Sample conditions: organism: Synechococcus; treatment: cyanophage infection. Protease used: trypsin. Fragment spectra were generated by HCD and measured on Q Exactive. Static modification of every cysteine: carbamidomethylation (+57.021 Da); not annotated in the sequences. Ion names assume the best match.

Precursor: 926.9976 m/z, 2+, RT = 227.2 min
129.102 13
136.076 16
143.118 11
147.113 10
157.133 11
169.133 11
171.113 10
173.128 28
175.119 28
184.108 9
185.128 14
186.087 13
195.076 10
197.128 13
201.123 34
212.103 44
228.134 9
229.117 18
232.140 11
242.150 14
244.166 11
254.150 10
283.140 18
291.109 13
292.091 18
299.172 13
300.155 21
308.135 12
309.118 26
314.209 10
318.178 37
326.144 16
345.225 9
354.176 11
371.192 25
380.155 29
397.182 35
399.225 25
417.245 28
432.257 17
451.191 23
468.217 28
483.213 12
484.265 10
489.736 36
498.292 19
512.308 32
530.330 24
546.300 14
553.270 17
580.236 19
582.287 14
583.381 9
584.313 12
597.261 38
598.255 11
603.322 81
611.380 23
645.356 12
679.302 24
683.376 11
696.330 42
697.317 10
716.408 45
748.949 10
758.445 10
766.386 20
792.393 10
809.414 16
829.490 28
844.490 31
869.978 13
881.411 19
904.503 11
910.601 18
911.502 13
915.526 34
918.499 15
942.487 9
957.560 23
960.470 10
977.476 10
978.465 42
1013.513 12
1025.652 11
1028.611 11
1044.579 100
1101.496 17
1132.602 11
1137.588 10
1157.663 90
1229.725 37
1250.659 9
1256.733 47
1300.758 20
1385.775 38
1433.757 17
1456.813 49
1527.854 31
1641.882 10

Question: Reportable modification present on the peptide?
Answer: Nope.

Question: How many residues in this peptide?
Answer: It has 18 residues.

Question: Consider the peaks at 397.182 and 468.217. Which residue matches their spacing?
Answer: Gap 71.035: alanine (A), residue mass 71.037.

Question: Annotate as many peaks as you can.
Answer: 175.119 [y1+], 345.225 [y3+], 432.257 [y4+], 546.300 [y5+], 603.322 [y6+], 716.408 [y7+], 829.490 [y8+], 1044.579 [y10+], 1157.663 [y11+], 1256.733 [y12+], 1385.775 [y13+], 1456.813 [y14+], 1527.854 [y15+], 1641.882 [y16+], 869.978 [y17++], 212.103 [b2+], 326.144 [b3+], 397.182 [b4+], 468.217 [b5+], 597.261 [b6+], 696.330 [b7+], 809.414 [b8+], 1137.588 [b11+], 195.076 [b2-NH3+], 308.135 [b3-H2O+], 309.118 [b3-NH3+], 380.155 [b4-NH3+], 451.191 [b5-NH3+], 580.236 [b6-NH3+], 679.302 [b7-NH3+], 792.393 [b8-NH3+], 184.108 [a2+], 143.118 [int(IG-CO)], 171.113 [int(IG)], 173.128 [int(IS-CO)], 186.087 [int(NA)], 201.123 [int(IS)], 229.117 [int(EV)], 242.150 [int(QL)], 283.140 [int(PNA)], 300.155 [int(AEV)], 354.176 [int(PNAA)], 371.192 [int(AAEV)], 582.287 [int(PNAAEV)]

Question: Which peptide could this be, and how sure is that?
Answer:
1. NPNAAEVISQLIGNSGLR, probability 99%

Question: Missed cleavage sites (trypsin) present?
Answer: No, none.

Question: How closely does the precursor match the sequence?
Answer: Using the theoretical m/z of 926.9974, one obtains an error of +0.2 ppm.